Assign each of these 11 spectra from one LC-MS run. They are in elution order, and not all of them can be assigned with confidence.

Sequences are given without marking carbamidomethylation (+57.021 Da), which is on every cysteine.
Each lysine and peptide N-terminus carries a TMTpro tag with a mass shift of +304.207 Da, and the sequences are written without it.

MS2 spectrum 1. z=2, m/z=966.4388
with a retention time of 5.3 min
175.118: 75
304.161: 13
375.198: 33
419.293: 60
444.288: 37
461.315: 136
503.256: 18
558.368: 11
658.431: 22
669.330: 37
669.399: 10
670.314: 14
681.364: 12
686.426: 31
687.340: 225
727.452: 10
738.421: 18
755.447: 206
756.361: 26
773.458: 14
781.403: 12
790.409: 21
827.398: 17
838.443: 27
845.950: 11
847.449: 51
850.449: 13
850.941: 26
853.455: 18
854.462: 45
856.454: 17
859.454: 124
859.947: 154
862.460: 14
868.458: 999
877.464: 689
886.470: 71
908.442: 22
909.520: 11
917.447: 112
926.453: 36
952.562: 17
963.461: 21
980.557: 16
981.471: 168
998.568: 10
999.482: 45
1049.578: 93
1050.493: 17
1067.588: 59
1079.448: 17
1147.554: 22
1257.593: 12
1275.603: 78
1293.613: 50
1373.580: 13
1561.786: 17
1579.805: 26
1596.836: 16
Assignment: RPQS[+79.9663]PGAS[+79.9663]PSQAER
Estimated probability: 98%
Close rivals: none close
Peak labels: 687.34 y6, 755.45 b4-H3PO4, 981.47 y10-H3PO4, 461.32 b1, 917.45 precursor-H3PO4 2+, 175.12 y1, 669.33 y6-H2O, 375.20 y3, 686.43 b3, 756.36 y7-H3PO4, 1147.55 b8-H3PO4, 658.43 a3, 503.26 y4, 827.40 y8-H3PO4, 1079.45 y10, 980.56 b7-H3PO4, 670.31 y6-NH3, 1373.58 y13-H3PO4, 304.16 y2, 909.52 b6-H3PO4, 558.37 b2, 669.40 b3-NH3

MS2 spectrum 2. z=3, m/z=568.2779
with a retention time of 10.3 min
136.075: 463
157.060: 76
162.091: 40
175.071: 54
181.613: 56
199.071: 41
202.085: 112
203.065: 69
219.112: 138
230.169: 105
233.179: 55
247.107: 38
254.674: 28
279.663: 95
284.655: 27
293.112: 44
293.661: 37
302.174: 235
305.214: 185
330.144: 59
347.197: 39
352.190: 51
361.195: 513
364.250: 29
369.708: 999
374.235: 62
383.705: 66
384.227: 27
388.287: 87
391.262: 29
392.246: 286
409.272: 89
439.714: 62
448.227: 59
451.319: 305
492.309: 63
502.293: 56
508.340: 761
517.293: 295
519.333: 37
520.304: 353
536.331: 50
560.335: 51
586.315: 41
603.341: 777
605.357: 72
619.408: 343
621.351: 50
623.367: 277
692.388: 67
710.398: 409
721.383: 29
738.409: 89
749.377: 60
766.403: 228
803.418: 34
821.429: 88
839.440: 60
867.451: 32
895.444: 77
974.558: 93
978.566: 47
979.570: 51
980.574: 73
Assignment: SQT[+79.9663]YESDGK
Estimated probability: 99%
Close rivals: none close
Peak labels: 603.34 b3-H3PO4, 508.34 y2, 136.08 immonium Y, 710.40 y4, 520.30 b2, 451.32 y1, 392.25 b1, 623.37 y3, 766.40 b4-H3PO4, 305.21 intact tag, 821.43 y5-H2O, 895.44 b5-H3PO4, 605.36 y3-H2O, 203.07 internal-SD, 692.39 y4-H2O, 492.31 a2, 839.44 y5, 502.29 b2-H2O, 175.07 internal-SD-CO, 293.11 internal-YE, 364.25 a1, 254.67 y2 2+

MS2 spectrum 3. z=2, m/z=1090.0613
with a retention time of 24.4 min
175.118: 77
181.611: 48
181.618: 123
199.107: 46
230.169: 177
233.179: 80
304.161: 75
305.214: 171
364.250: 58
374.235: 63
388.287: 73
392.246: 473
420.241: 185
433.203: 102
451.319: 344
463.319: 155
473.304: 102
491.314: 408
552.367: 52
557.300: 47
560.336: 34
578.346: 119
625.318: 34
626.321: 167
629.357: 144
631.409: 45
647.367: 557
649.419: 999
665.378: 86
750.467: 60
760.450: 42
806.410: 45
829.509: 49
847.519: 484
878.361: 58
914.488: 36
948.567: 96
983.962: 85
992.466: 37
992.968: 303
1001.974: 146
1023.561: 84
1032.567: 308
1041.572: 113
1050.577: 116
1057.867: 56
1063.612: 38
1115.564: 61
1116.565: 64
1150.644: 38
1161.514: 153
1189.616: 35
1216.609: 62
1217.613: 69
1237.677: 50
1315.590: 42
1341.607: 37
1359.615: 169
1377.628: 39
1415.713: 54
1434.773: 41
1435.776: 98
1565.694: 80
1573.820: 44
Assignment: SVSS[+79.9663]PTSSNTPTPTK
Estimated probability: 80%
Close rivals: SVSSPT[+79.9663]SSNTPTPTK, 5%; SVSSPTS[+79.9663]SNTPTPTK, 5%
Peak labels, taking the likeliest candidate: 649.42 y3, 647.37 b4-H3PO4, 847.52 y5, 392.25 b1, 491.31 b2, 451.32 y1, 305.21 intact tag, 463.32 a2, 578.35 b3, 473.30 b2-H2O, 948.57 y6, 750.47 y4, 364.25 a1, 552.37 y2, 829.51 y5-H2O, 199.11 internal-PT, 631.41 y3-H2O, 1434.77 y11, 560.34 b3-H2O

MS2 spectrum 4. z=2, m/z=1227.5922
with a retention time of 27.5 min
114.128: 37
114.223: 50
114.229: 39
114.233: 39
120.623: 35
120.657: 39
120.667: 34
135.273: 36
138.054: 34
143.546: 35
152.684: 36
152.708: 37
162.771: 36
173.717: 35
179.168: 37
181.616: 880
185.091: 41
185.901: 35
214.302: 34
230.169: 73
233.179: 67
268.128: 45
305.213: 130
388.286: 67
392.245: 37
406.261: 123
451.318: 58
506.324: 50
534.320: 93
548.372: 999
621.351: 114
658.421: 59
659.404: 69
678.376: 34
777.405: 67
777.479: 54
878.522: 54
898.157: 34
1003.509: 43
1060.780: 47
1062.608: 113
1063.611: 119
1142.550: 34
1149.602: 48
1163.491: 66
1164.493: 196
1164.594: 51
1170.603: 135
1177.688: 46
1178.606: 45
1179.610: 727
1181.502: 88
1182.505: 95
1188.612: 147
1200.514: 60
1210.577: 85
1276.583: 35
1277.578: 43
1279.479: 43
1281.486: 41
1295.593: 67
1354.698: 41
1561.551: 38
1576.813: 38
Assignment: TQSS[+79.9663]SCEDLPSTTQPK
Estimated probability: 50%
Close rivals: TQSSS[+79.9663]CEDLPSTTQPK, 45%
Peak labels, taking the likeliest candidate: 548.37 y2, 305.21 intact tag, 406.26 b1, 1063.61 y7 isotope, 621.35 b3, 1062.61 y7, 1182.51 b8-H3PO4 isotope, 534.32 b2, 1181.50 b8-H3PO4, 659.40 y3-NH3, 777.41 b5-H3PO4, 658.42 y3-H2O, 451.32 y1, 878.52 y5, 777.48 y4, 506.32 a2, 1178.61 precursor-H3PO4 2+, 1279.48 b8

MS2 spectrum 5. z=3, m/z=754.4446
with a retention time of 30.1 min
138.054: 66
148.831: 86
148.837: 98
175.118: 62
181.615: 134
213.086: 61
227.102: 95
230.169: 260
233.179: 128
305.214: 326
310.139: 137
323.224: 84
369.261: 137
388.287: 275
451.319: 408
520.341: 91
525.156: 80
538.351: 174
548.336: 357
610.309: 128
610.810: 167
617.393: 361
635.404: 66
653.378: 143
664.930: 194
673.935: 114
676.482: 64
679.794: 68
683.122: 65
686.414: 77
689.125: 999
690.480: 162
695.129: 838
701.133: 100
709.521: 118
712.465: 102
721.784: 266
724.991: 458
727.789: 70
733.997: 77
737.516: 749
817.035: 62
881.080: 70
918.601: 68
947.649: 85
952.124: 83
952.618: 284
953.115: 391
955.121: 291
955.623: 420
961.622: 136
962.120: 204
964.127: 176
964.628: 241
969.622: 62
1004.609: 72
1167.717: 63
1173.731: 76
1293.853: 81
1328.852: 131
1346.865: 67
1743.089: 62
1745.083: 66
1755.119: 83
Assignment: KPIKS[+79.9663]PS[+79.9663]K
Estimated probability: 99%
Close rivals: none close
Peak labels: 737.52 b1, 724.99 b5-H3PO4 2+, 451.32 y1, 617.39 y3-H3PO4, 305.21 intact tag, 721.78 precursor-H3PO4 3+, 690.48 b4 2+, 369.26 b1 2+, 709.52 a1, 520.34 y2-H3PO4, 947.65 b3

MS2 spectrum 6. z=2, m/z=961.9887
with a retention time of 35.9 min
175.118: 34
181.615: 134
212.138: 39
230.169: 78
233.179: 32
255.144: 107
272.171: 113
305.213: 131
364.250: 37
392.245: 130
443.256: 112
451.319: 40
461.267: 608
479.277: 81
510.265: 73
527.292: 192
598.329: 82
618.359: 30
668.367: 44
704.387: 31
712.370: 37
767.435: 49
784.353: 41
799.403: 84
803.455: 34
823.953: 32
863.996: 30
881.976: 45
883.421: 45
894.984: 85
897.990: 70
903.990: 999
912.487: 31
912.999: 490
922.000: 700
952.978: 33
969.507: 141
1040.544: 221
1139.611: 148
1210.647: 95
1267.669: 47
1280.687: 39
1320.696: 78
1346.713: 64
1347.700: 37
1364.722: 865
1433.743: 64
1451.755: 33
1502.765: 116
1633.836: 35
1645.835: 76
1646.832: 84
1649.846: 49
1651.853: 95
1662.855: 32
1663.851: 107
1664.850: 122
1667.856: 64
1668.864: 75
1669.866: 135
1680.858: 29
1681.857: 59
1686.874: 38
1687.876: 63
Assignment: SS[+79.9663]PGAVAGLSNAPGTPR
Estimated probability: 98%
Close rivals: none close
Peak labels: 1364.72 y15, 461.27 b2-H3PO4, 913.00 precursor-H3PO4 2+, 1040.54 y11, 527.29 y5, 1139.61 y12, 969.51 y10, 305.21 intact tag, 392.25 b1, 272.17 y2, 255.14 y2-NH3, 1210.65 y13, 799.40 y8, 598.33 y6, 510.27 y5-NH3, 1346.71 y15-H2O, 1433.74 y16-H3PO4, 1267.67 y14, 883.42 b6, 784.35 b5, 364.25 a1, 712.37 y7, 1347.70 y15-NH3, 175.12 y1, 952.98 precursor-H2O 2+, 912.49 y9

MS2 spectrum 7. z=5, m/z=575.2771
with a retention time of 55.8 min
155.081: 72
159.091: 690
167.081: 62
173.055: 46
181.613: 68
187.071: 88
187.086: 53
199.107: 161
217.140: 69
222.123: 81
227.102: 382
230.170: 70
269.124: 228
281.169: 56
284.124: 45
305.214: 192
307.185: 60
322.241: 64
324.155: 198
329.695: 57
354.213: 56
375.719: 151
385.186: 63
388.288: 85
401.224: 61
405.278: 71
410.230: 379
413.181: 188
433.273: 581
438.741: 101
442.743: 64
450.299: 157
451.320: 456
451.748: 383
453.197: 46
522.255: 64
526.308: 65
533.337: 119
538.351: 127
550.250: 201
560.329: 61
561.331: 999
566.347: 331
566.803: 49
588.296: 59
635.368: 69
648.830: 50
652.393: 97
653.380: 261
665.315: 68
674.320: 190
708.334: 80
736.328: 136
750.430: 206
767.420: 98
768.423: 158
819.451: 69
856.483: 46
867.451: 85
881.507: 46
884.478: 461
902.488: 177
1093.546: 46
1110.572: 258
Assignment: QQPPEPEWIGDGESTS[+79.9663]PSDK
Estimated probability: 90%
Close rivals: none close
Peak labels: 561.33 b2, 159.09 immonium W, 433.27 b1, 884.48 b5, 451.32 y1, 227.10 internal-PE, 410.23 y5-H3PO4 2+, 566.35 y2, 653.38 y3, 1110.57 b7, 750.43 y4, 550.25 internal-PPEPE, 324.16 internal-PPE, 305.21 intact tag, 413.18 internal-PEW, 199.11 internal-PE-CO, 375.72 y4 2+, 736.33 internal-PPEPEW, 533.34 a2, 187.07 internal-GE, 867.45 b5-NH3, 405.28 a1, 819.45 y5-H3PO4, 635.37 y3-H2O, 173.06 internal-GD, 856.48 a5, 453.20 internal-PEPE, 1093.55 b7-NH3

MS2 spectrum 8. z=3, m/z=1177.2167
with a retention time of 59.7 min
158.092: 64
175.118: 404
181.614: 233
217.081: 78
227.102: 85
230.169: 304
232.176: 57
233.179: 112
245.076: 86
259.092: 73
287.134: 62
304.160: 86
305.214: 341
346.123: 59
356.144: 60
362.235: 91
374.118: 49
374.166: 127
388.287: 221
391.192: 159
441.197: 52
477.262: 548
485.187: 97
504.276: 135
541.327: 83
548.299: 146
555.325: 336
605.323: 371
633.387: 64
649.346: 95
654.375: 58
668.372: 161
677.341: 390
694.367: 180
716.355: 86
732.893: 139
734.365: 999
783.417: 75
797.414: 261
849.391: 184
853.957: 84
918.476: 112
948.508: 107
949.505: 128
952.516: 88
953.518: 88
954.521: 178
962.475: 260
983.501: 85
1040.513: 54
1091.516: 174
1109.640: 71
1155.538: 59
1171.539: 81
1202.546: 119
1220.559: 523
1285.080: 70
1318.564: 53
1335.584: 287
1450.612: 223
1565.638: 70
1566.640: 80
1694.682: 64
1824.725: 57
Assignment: GDAEKPEEELEEDDDEELDETLSER
Estimated probability: 99%
Close rivals: none close
Peak labels: 734.37 y6, 477.26 b2, 1220.56 y10, 175.12 y1, 677.34 b4, 605.32 y5, 305.21 intact tag, 555.33 b5 2+, 1335.58 y11, 797.41 b9 2+, 962.48 y8, 1450.61 y12, 849.39 y7, 1091.52 y9, 668.37 b7 2+, 391.19 y3, 548.30 b3, 732.89 b8 2+, 504.28 y4, 374.17 y3-NH3, 1202.55 y10-H2O, 918.48 b11 2+, 485.19 internal-PEEE, 649.35 a4, 362.24 b1, 245.08 internal-ED, 716.36 y6-H2O, 304.16 y2, 227.10 internal-PE, 853.96 b10 2+, 1171.54 precursor-NH3 3+, 1566.64 y13 isotope, 217.08 internal-SE, 259.09 internal-EE, 1109.64 b5, 1565.64 y13, 1694.68 y14, 158.09 y1-NH3, 633.39 internal-AEK, 287.13 y2-NH3, 356.14 internal-PEE, 346.12 internal-DET, 1155.54 b15 2+, 1040.51 b13 2+, 1318.56 y11-NH3, 374.12 internal-EED

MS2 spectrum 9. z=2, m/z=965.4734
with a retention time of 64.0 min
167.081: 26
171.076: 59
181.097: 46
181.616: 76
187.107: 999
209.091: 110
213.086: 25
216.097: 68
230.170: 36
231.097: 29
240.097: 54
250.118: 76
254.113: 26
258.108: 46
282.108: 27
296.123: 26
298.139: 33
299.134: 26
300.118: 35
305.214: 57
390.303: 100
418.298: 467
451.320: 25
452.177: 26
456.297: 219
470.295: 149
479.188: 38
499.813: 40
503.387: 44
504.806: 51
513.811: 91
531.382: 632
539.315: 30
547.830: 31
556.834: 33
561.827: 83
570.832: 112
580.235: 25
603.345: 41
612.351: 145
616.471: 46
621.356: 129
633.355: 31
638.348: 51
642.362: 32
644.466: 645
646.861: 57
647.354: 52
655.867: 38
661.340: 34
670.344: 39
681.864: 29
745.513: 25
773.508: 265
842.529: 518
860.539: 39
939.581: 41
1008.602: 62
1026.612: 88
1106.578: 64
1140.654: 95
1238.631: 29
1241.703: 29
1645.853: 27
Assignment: LIIES[+79.9663]PSNTSSTEPA
Estimated probability: 98%
Close rivals: none close
Peak labels: 187.11 y2, 644.47 b3, 531.38 b2, 842.53 b5-H3PO4, 418.30 b1, 773.51 b4, 390.30 a1, 1140.65 b8-H3PO4, 1026.61 b7-H3PO4, 216.10 internal-NT, 1106.58 b7-H2O, 305.21 intact tag, 616.47 a3, 503.39 a2, 939.58 b6-H3PO4, 298.14 y3-H2O, 1238.63 b8, 231.10 internal-TE, 1241.70 b9-H3PO4, 1645.85 b13-H3PO4, 299.13 internal-PSN, 745.51 a4, 213.09 internal-TE-H2O

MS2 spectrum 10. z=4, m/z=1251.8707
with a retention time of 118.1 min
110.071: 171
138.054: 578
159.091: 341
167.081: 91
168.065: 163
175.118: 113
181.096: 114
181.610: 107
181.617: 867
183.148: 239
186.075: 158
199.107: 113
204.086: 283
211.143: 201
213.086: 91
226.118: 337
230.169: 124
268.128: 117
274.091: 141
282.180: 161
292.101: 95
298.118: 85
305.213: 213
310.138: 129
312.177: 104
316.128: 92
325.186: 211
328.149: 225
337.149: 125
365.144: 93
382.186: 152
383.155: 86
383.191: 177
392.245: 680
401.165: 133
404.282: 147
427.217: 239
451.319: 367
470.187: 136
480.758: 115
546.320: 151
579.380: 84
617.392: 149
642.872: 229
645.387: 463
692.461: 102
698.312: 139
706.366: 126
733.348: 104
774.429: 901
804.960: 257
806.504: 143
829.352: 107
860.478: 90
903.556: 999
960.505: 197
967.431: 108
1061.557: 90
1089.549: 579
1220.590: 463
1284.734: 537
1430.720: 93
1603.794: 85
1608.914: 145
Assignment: SPGVEWEMPLATDS[+79.9663]PTSDPTEVVNGISSQPQVPFHPNLQK
Estimated probability: 45%
Close rivals: SPGVEWEMPLATDSPTSDPTEVVNGIS[+79.9663]SQPQVPFHPNLQK, 10%; SPGVEWEMPLATDSPTS[+79.9663]DPTEVVNGISSQPQVPFHPNLQK, 10%; SPGVEWEMPLATDSPTSDPTEVVNGISS[+79.9663]QPQVPFHPNLQK, 10%
Peak labels, taking the likeliest candidate: 903.56 y5, 774.43 b5, 392.25 b1, 1089.55 b7, 1284.73 y8, 1220.59 b8, 645.39 b4, 451.32 y1, 159.09 immonium W, 226.12 internal-QP, 804.96 y11 2+, 427.22 internal-PTEV, 183.15 internal-PL-CO, 642.87 y8 2+, 328.15 internal-PTE, 305.21 intact tag, 325.19 internal-PQV, 211.14 internal-PL, 960.51 b6, 383.19 internal-PGVE, 110.07 immonium H, 282.18 internal-PLA, 382.19 internal-PFH, 546.32 b3, 617.39 a4, 1608.91 y11, 806.50 y4, 698.31 internal-PGVEWE, 401.17 internal-PTSD, 310.14 internal-PTE-H2O, 706.37 internal-PQVPFH, 181.10 internal-PT-H2O, 199.11 internal-PT, 692.46 y3, 1430.72 b10, 316.13 internal-EW, 213.09 internal-DP, 860.48 y12-NH3 2+, 1061.56 a7, 298.12 internal-EW-H2O, 579.38 y2

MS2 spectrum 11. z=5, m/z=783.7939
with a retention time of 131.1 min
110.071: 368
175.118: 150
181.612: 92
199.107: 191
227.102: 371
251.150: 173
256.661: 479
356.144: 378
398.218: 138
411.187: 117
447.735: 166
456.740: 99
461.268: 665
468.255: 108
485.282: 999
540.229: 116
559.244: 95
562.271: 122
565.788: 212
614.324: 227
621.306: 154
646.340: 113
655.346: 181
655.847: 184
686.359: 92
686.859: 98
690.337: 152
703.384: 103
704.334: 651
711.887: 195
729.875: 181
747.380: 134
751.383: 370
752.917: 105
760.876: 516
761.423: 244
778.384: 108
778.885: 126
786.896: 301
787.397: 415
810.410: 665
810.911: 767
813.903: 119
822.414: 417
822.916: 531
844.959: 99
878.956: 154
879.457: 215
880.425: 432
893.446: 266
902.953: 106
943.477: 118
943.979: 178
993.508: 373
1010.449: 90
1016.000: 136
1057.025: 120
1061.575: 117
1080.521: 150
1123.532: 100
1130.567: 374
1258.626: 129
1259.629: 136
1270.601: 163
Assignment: SS[+79.9663]PPEQIFHLVPSPEELANSLQHLEHEPVNR
Estimated probability: 50%
Close rivals: S[+79.9663]SPPEQIFHLVPSPEELANSLQHLEHEPVNR, 45%
Peak labels, taking the likeliest candidate: 485.28 y4, 810.91 b11 2+ isotope, 461.27 b2-H3PO4, 810.41 b11 2+, 704.33 b9 2+, 822.92 y14 2+ isotope, 760.88 b10 2+, 880.43 y7, 822.41 y14 2+, 787.40 y13 2+ isotope, 356.14 internal-PEE, 1130.57 y9, 993.51 y8, 227.10 internal-PE, 751.38 y6, 110.07 immonium H, 786.90 y13 2+, 893.45 b13-H2O 2+, 761.42 b11-H3PO4 2+, 614.32 y5, 879.46 y15 2+ isotope, 565.79 y9 2+, 711.89 b10-H3PO4 2+, 199.11 internal-PE-CO, 655.85 b9-H3PO4 2+ isotope, 729.88 y12 2+, 655.35 b9-H3PO4 2+, 943.98 y16 2+ isotope, 251.15 internal-HL, 1270.60 b8, 878.96 y15 2+, 621.31 y10-NH3 2+, 175.12 y1, 398.22 internal-IFH, 1259.63 y10 isotope, 1258.63 y10, 778.89 y13-NH3 2+ isotope, 813.90 y14-NH3 2+, 943.48 y16 2+, 411.19 internal-PSPE, 540.23 internal-PSPEE, 468.26 y4-NH3, 778.38 y13-NH3 2+, 1123.53 b7, 686.86 y11 2+ isotope, 559.24 b2, 686.36 y11 2+, 1010.45 b6

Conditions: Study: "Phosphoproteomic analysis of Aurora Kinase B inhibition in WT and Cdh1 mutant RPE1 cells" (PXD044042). Sample: Homo sapiens. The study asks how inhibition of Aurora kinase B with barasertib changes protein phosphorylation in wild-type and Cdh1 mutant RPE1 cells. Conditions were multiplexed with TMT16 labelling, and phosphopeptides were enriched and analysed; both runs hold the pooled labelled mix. Urea lysis, reduction/alkylation, LysC/trypsin digestion, TMT16 labelling, pooling, Fe-NTA phosphopeptide enrichment, StageTip desalting; hrMS2 on Orbitrap Eclipse (flow-through fractionated by basic reverse phase for RTS-SPS-MS3). Sample details: strain: RPE1; material: cells; tmt mix: wild type and Cdh1 mutant, barasertib and untreated. The proteins were cleaved with trypsin. Acquired on Orbitrap Eclipse with HCD.